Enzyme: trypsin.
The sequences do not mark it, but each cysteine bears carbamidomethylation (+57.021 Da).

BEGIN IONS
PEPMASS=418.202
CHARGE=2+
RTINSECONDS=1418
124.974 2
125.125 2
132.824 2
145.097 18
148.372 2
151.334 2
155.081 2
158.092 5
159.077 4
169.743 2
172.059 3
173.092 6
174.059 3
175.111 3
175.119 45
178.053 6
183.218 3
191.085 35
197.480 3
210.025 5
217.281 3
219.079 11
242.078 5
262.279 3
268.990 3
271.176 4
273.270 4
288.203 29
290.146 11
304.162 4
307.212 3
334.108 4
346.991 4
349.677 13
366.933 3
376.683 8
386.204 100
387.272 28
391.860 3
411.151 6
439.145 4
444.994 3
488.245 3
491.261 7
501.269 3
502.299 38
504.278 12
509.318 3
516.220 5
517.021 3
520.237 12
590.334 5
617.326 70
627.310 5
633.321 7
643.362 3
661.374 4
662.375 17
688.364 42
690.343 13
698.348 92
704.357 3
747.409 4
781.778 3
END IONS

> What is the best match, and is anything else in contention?
1. M[Oxidation]ADDVLR [near certain]

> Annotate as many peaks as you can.
386.204 (precursor-64^2), 617.326 (y5), 175.119 (y1), 688.364 (y6), 502.299 (y4), 191.085 (a2), 288.203 (y2), 387.272 (y3), 219.079 (b2), 158.092 (y1-17), 334.108 (b3), 271.176 (y2-17), 155.081 (b2-64)

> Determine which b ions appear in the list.
b2 and b3.